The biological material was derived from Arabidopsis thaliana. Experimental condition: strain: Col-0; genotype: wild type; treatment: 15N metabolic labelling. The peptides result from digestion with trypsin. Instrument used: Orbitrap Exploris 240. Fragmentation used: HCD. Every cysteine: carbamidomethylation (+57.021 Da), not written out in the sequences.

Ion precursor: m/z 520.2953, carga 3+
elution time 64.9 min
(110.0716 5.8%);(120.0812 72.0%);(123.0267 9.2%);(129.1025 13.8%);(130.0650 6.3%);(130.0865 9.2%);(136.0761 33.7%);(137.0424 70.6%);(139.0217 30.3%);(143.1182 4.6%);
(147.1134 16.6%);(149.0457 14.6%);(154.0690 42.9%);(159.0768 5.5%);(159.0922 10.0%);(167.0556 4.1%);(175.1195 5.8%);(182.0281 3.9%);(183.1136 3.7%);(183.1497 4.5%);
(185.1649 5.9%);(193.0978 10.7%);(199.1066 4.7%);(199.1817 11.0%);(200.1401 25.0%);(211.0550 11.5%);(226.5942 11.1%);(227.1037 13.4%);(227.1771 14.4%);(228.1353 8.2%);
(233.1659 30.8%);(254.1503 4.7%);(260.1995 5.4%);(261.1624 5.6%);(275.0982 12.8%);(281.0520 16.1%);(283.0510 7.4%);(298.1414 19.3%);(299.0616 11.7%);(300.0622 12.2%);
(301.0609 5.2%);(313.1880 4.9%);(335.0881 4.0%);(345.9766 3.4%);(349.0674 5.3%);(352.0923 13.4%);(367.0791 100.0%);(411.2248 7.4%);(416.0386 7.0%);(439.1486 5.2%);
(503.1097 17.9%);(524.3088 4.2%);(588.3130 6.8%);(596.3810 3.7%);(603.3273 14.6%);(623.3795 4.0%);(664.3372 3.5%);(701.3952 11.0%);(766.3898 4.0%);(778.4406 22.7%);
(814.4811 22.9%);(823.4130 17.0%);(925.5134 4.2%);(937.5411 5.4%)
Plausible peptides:
  ILVPEALGYGNWVK, probability 90%
PTMs: none; Theoretical neutral mass: 1557.8555 Da; Error: +5.5 ppm; Share of listed intensity explained: 16%; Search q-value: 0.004; Species: Arabidopsis thaliana; Termini: one end was not made by the enzyme; Residues the ladder does not order: V3-A6, G10-V13
Matched peaks: 129.10 y1-H2O | 130.09 y1-NH3 | 136.08 imm. Y | 147.11 y1 | 159.09 imm. W | 199.18 a2 | 227.18 b2 | 603.33 y5 | 623.38 b6 | 766.39 y6 | 823.41 y7